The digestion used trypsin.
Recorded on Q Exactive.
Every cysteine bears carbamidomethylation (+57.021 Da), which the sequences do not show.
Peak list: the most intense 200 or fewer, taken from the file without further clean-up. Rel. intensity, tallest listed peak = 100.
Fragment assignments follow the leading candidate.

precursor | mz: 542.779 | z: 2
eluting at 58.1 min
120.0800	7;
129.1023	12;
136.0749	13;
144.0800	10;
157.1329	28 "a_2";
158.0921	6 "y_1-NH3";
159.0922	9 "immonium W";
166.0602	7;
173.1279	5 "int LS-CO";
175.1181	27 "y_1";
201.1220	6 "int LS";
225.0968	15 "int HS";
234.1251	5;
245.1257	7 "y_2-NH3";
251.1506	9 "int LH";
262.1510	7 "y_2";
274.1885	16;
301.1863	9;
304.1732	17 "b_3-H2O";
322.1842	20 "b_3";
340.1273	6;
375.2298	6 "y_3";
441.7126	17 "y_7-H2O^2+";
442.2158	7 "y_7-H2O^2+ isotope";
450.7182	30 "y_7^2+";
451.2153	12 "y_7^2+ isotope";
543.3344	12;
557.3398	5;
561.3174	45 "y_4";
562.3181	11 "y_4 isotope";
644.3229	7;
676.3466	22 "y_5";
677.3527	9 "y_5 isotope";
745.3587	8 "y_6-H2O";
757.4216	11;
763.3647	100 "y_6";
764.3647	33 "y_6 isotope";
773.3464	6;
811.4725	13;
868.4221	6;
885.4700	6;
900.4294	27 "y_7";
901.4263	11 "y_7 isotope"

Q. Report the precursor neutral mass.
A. Computed: 1083.543 Da. Method: (m/z − 1.00728) × 2.

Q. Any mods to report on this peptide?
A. No modification to report.

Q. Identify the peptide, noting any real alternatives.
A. ALHSDWLSR [0.99]

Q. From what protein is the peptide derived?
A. N(4)-(Beta-N-acetylglucosaminyl)-L-asparaginase (Aga, P30919), residues 153 to 161.

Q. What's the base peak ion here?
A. The peak at m/z 763.3647 is the ion y_6, which here means the last 6 residues (SDWLSR), charge 1+.

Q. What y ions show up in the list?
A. y1, y2, y3, y4, y5, y6 and y7.

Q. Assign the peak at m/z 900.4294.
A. m/z: 900.4294 | Ion: y_7 | Description: the last 7 residues (HSDWLSR), charge 1+